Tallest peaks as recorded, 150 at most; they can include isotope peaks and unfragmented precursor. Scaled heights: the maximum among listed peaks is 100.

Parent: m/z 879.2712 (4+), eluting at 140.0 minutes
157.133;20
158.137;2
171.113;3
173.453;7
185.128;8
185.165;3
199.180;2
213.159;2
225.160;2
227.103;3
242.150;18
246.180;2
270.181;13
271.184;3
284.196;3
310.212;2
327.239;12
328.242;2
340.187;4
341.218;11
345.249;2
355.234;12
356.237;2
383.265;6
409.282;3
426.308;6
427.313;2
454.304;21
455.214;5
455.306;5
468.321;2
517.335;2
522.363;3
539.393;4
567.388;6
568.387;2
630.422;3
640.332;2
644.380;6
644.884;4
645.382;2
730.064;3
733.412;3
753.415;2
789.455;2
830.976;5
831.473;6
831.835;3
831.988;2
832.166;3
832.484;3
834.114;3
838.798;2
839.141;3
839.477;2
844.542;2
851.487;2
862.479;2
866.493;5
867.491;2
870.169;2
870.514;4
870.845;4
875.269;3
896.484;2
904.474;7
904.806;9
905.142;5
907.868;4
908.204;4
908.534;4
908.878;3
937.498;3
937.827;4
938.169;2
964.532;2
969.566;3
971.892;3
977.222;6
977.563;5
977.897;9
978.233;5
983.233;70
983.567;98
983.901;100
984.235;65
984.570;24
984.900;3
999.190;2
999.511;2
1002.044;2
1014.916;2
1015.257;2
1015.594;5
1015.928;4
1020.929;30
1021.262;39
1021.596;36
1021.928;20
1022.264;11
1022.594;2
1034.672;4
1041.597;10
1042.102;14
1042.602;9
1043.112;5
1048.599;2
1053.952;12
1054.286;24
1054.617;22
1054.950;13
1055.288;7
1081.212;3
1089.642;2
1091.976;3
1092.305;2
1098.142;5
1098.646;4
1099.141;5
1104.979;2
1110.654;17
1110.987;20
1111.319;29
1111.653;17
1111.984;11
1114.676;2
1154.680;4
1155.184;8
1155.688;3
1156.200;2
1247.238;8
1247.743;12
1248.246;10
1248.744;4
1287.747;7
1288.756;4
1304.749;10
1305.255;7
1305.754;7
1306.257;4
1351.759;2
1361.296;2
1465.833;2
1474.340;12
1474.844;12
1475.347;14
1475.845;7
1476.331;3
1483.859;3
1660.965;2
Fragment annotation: y29³⁺ iso2 983.901, y29³⁺ iso1 983.567, y29³⁺ 983.233, y29³⁺ iso3 984.235, y30³⁺ iso1 1021.262, y30³⁺ iso2 1021.596, y30³⁺ 1020.929, y33³⁺ iso2 1111.319, y31³⁺ iso1 1054.286, y31³⁺ iso2 1054.617, b5 454.304, y30³⁺ iso3 1021.928, a2 157.133, y33³⁺ iso1 1110.987, b3 242.150, y33³⁺ 1110.654, y33³⁺ iso3 1111.653, y21²⁺ iso1 1042.102, y29²⁺ iso2 1475.347, y31³⁺ iso3 1054.950, internal-GLV 270.181, y25²⁺ iso1 1247.743, b4 355.234, y3-H2O 327.239, y29²⁺ iso1 1474.844, y29²⁺ 1474.340, y31³⁺ 1053.952, y21²⁺ 1041.597, y25²⁺ iso2 1248.246, y26²⁺ 1304.749, y21²⁺ iso2 1042.602, b2 185.128, y25²⁺ 1247.238, y23²⁺ iso1 1155.184, y26²⁺ iso1 1305.255, y29²⁺ iso3 1475.845, y26²⁺ iso2 1305.754, y13 1287.747, a5 426.308, y13²⁺ 644.380, internal-IGLV 383.265, b6 567.388, y10-NH3 1015.594, b5 iso1 455.306, y22²⁺ iso2 1099.141, y21²⁺ iso3 1043.112, internal-PELN[Deamidated] 455.214, y22²⁺ 1098.142, internal-IPE 340.187, y26²⁺ iso3 1306.257, y22²⁺ iso1 1098.646, y27³⁺ iso1 908.204, y27³⁺ 907.868, y23²⁺ 1154.680, y27³⁺ iso2 908.534, y13 iso1 1288.756, a6 539.393, y13²⁺ iso1 644.884, y25²⁺ iso3 1248.744, y25³⁺ 831.835, y23²⁺ iso2 1155.688, internal-IG 171.113, y25³⁺ iso1 832.166, internal-LV-CO 185.165, y19²⁺ 969.566, internal-IGL 284.196, internal-PE 227.103, internal-GLV iso1 271.184, y15 1483.859, y6 630.422, b6 iso1 568.387, y3-H2O iso1 328.242, y27²⁺ 1361.296, y11 1089.642, b4 iso1 356.237, y5 517.335, internal-LV 213.159, internal-PELN[Deamidated]GK 640.332, y8 844.542, internal-VIP 310.212, y2 246.180, a2 iso1 158.137, y29-NH3²⁺ 1465.833, y3 345.249, y26³⁺ 870.169, a5 iso1 427.313, y13²⁺ iso2 645.382
Best candidate: AIGLVIPELN[Deamidated]GKLIGSAQRVPVPTGSTTILTAVVK - 98%
Monoisotopic mass: 3513.0546 Da | Matched intensity: 80% | Backbone bonds with an ion: 20 of 34 | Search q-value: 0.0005 | Measured neutral mass: 3513.056 Da

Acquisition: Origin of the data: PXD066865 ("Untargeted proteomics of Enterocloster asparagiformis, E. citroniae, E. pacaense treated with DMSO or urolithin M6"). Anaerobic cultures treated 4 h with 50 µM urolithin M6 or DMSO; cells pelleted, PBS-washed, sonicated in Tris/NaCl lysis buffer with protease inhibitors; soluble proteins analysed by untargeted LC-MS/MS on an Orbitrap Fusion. Sample conditions: material: cell lysate; treatment: vehicle (DMSO); time: 4 h. For digestion, trypsin was used. What were the spectra measured on? Orbitrap Fusion.